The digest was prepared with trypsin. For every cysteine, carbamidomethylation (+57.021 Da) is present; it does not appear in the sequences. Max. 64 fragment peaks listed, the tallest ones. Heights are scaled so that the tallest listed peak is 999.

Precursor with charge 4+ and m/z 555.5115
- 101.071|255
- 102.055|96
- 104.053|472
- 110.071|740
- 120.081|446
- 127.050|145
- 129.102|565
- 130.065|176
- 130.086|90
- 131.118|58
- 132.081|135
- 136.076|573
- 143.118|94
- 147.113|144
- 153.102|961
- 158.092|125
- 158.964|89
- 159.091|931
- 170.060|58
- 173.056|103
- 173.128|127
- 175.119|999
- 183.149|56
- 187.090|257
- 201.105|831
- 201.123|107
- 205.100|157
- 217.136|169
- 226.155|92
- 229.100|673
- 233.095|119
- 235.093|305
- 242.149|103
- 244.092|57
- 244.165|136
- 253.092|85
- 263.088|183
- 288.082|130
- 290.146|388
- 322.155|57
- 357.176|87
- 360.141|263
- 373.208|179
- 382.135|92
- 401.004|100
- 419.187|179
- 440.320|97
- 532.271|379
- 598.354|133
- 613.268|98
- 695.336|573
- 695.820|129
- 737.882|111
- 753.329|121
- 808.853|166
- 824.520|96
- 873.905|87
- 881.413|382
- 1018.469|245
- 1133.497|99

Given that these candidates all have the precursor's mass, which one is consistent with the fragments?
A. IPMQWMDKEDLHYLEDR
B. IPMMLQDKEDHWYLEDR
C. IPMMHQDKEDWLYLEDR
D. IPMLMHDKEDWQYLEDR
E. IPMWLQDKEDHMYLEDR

It's B: IPMMLQDKEDHWYLEDR.

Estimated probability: 0.99
Peak annotations: {"101.071": "imm. Q", "102.055": "imm. E", "104.053": "imm. M", "110.071": "imm. H", "136.076": "imm. Y", "158.092": "y1-NH3", "159.091": "imm. W", "175.119": "y1", "183.149": "a2", "201.105": "internal PM-CO", "229.100": "internal PM", "235.093": "internal MM-CO", "242.149": "internal LQ", "244.092": "internal QD", "253.092": "internal DH", "263.088": "internal MM", "290.146": "y2", "357.176": "internal LQD", "360.141": "internal PMM", "382.135": "internal EDH", "419.187": "y3", "532.271": "y4", "695.336": "y5", "695.820": "y10(2+)", "753.329": "y11(2+)", "808.853": "y12-NH3(2+)", "873.905": "y13(2+)", "881.413": "y6", "1018.469": "y7", "1133.497": "y8"}